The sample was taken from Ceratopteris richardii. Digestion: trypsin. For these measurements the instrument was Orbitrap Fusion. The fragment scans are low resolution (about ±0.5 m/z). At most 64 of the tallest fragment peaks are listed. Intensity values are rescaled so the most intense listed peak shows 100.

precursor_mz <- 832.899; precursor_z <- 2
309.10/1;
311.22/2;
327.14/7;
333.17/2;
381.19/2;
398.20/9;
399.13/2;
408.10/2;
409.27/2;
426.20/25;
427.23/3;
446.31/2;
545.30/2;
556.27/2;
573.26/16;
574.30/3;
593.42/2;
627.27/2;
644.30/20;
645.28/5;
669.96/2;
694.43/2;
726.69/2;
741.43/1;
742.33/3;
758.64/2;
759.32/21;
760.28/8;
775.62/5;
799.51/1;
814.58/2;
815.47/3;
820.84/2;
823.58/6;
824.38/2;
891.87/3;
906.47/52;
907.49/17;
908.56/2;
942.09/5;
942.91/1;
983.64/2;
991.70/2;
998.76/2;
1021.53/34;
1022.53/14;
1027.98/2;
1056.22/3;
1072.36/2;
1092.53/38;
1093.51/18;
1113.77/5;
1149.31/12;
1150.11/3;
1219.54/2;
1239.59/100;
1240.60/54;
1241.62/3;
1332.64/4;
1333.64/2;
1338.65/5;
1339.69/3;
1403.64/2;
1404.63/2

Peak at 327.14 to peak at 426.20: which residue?
The distance between the peaks is 99.06, which fits the residue mass of valine (V), 99.07.

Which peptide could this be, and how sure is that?
DPNVFADPDTFIASR
Conf.: 99%

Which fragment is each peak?
1239.59 (y11+); 1240.60 (y11+ isotope); 906.47 (y8+); 1092.53 (y10+); 1021.53 (y9+); 426.20 (b4+); 759.32 (b7+); 644.30 (b6+); 1093.51 (y10+ isotope); 907.49 (y8+ isotope); 573.26 (b5+); 1022.53 (y9+ isotope); 398.20 (a4+); 760.28 (b7+ isotope); 327.14 (b3+); 775.62 (y14++); 1338.65 (y12+); 645.28 (b6+ isotope); 1332.64 (b12+); 427.23 (b4+ isotope); 1339.69 (y12+ isotope); 574.30 (b5+ isotope); 742.33 (b7-NH3+); 408.10 (b4-H2O+); 669.96 (y12++); 333.17 (y3+); 694.43 (y6+); 446.31 (y4+); 1404.63 (b13+ isotope); 1333.64 (b12+ isotope); 1403.64 (b13+); 1219.54 (b11+); 556.27 (b5-NH3+); 627.27 (b6-NH3+); 309.10 (b3-H2O+)

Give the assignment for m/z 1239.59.
The ion observed at m/z 1239.59 is y11+. It represents the last 11 residues (FADPDTFIASR), charge 1+.

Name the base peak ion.
The peak at m/z 1239.59 is assigned to y11+, which represents the last 11 residues (FADPDTFIASR), charge 1+.

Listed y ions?
y3, y4, y6, y8, y9, y10, y11, y12 and y14.

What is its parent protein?
Cytochrome P450 (KP509_30G051500, A0A8T2R436), residues 397 to 411 (other genes whose proteins hold it: 1).